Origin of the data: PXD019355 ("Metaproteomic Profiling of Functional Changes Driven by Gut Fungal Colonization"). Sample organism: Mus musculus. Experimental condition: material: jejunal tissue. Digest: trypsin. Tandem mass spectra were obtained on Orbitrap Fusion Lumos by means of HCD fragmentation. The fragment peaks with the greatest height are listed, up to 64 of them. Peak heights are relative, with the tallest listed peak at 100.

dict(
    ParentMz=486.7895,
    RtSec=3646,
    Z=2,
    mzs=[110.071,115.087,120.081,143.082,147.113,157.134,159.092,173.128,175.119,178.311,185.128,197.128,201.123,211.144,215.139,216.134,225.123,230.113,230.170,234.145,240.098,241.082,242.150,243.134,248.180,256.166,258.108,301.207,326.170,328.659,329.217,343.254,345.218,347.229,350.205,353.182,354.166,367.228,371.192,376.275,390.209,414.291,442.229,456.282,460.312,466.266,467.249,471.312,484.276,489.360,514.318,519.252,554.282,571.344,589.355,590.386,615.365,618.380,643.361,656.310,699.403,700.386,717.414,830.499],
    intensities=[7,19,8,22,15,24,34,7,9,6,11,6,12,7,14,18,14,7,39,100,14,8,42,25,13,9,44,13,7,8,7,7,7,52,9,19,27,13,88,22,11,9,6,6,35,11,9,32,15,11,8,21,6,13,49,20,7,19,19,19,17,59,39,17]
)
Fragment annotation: {"115.087": "a2", "143.082": "b2", "159.092": "imm W", "175.119": "y1", "256.166": "b3", "350.205": "y5-H2O(2+)", "456.282": "b5", "699.403": "y5-H2O", "700.386": "y5-NH3", "717.414": "y5", "830.499": "y6"}
Suggested sequence: AALSLWRR
Match probability: 95%
Modifications: none
Theoretical neutral mass: 971.5665 Da
Mass error: -2.1 ppm
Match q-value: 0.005
Protein: Fanconi anemia group A protein homolog (Fanca, Q9JL70)
Residues: 900-907
Organism: Mus musculus
Neutral mass: 971.564 Da
Stretches of unproven order: S4-L5, W6-R7